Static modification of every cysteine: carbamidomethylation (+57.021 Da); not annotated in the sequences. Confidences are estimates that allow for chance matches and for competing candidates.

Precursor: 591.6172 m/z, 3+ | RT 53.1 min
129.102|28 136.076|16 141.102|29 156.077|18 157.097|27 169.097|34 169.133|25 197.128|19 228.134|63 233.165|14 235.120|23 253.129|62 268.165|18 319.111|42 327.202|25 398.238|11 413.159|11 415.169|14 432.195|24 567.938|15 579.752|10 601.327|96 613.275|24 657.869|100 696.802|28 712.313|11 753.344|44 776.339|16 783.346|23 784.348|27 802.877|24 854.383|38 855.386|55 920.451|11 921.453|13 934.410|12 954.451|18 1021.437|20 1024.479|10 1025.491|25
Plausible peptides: {"APVIFSHSSAYSLCPH": "99%"}
Elemental formula: C80H117N21O23S
Monoisotopic mass: 1771.8352 Da
Explained intensity: 36%
Backbone bonds with an ion: 12 of 15
From protein: Dipeptidase 1 (Dpep1, P31428)
Location: 229-244
Taxon: Mus musculus
Precursor neutral mass: 1771.830 Da
Termini: one end was not made by the enzyme
Order not shown by the fragments: F5-S6, S9-A10, S12-L13
Interpreted peaks: 253.129 y2 | 753.344 y13 2+ | 169.097 b2 | 141.102 a2 | 696.802 y12 2+ | 802.877 y14 2+ | 613.275 y5 | 235.120 y2-H2O | 1021.437 y9 | 268.165 b3 | 156.077 y1 | 136.076 imm Y | 776.339 y6 | 567.938 y15 3+ | 934.410 y8 | 413.159 y3 | 579.752 y10 2+

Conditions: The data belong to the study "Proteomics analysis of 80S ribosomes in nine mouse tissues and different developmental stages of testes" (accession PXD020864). Origin (species): Mus musculus. The sample: material: kidney; time: adult; extract: 80S ribosome (monosome) proteins. Enzymatic digestion was performed using trypsin. The measurements used Orbitrap Fusion Lumos as the mass spectrometer and HCD for fragmentation.